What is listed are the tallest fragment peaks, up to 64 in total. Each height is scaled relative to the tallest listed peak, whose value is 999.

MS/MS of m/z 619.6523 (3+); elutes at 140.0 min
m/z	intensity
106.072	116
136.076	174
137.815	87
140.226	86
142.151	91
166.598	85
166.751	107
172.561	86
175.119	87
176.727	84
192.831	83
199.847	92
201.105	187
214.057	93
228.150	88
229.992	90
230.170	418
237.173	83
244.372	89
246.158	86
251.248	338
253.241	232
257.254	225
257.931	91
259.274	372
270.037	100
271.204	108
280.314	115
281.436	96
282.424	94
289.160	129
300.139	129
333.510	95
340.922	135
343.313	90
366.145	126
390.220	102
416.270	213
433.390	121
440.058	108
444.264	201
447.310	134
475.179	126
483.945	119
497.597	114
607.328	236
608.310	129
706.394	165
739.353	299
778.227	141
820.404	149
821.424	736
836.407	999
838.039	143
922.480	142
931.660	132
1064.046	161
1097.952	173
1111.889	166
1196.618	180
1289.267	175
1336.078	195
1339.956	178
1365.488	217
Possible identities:
1. [TMT6plex]-DVYVDTVPMAYGAAR (99%)
PTMs: a TMT 6/10/11-plex tag on the N-terminus | Molecular formula: C80[13C]4H130N19[15N]O25S | Share of listed intensity explained: 39% | Cleavages seen: 10 of 14 | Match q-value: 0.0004 | Protein: Hemicentin (MGAL_10B052986, A0A8B6GHQ6) | Location: 3950-3964 | Species: Mytilus galloprovincialis | Order taken from the database: D1-V2, A10-A13
Assigned peaks:
  136.08 imm. Y
  175.12 y1
  230.17 cleaved tag
  246.16 y2
  300.14 internal-PMA
  366.15 internal-MAY
  416.27 a2
  444.26 b2
  607.33 b3
  608.31 y6
  706.39 b4
  739.35 y7
  821.42 b5
  836.41 y8
  922.48 b6

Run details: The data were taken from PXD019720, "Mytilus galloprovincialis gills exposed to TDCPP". Material from Mytilus galloprovincialis was analysed. Digested with trypsin. Which instrument? LTQ Orbitrap Elite.